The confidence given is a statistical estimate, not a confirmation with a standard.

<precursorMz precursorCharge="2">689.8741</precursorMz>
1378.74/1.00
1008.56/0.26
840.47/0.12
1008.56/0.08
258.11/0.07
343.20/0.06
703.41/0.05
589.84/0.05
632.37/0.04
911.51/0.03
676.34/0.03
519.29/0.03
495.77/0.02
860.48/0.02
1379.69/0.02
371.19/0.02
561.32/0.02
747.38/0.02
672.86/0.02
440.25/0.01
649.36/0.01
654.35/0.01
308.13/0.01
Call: AEGLPAHALSASVR
Probability correct: 99%
Modifications: none; Formula: C59H99N19O19; Calculated mass: 1377.7365 Da; Mass error: -2.0 ppm; Explained intensity: 92%; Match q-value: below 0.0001; Protein: Histidinol dehydrogenase (hisD, Q9A5V1); Residues: 410-423; Taxon: Caulobacter vibrioides; Order taken from the database: S10-R14
Assignments:
258.11	b3
343.20	y7-H2O 2+
371.19	b4
495.77	y10-H2O 2+
519.29	y5
561.32	y11 2+
589.84	y12 2+
632.37	y6
654.35	y13 2+
676.34	b7
703.41	y7
747.38	b8
840.47	y8
860.48	b9
911.51	y9
1008.56	y10
1378.74	p

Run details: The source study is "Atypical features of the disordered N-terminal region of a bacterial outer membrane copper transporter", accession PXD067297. Species: Caulobacter vibrioides NA1000. Sample details: strain: NA1000; medium: PYE. The protease here was trypsin. Spectra from timsTOF Pro.